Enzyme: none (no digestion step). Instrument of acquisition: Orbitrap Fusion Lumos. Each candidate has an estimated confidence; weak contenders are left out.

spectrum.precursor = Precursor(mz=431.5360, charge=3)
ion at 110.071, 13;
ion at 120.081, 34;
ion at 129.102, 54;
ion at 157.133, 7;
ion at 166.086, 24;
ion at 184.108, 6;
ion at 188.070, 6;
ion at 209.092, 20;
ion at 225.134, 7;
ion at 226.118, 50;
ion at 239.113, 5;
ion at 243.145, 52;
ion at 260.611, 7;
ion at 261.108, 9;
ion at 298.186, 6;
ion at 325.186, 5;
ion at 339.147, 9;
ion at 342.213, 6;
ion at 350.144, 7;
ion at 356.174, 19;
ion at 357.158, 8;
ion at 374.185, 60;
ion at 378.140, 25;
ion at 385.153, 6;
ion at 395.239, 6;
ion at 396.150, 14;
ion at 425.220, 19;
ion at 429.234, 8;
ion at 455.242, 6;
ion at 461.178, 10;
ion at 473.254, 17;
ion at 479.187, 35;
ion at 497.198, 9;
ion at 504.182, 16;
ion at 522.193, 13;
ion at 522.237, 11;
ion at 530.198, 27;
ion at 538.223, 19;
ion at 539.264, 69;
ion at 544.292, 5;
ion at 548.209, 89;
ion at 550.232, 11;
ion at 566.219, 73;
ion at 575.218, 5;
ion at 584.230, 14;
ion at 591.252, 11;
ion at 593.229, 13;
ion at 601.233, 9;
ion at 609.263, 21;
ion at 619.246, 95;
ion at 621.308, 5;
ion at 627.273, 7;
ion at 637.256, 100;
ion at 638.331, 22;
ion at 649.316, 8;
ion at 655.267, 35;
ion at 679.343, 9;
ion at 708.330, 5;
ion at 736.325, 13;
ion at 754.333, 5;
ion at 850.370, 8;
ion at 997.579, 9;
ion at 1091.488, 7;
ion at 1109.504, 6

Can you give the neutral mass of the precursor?
Using (m/z − 1.00728) × 3, the mass is 1291.586 Da.

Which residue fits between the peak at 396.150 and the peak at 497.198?
Gap of 101.048 observed, consistent with residue mass 101.048 for threonine (T).

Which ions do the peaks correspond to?
mz,ion
166.086,y1
425.220,y3
539.264,y4
638.331,y5
396.150,b3
497.198,b4
584.230,b5
655.267,b6
754.333,b7
522.237,y4-NH3
621.308,y5-NH3
378.140,b3-H2O
479.187,b4-H2O
566.219,b5-H2O
637.256,b6-H2O
736.325,b7-H2O
850.370,b8-H2O
1109.504,b10-H2O
627.273,a6
239.113,int(HT)
243.145,int(NK)
342.213,int(VNK)
374.185,int(NKM)
473.254,int(VNKM)
110.071,imm. H
120.081,imm. F

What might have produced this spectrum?
- EEHTSAVNKMF: 99%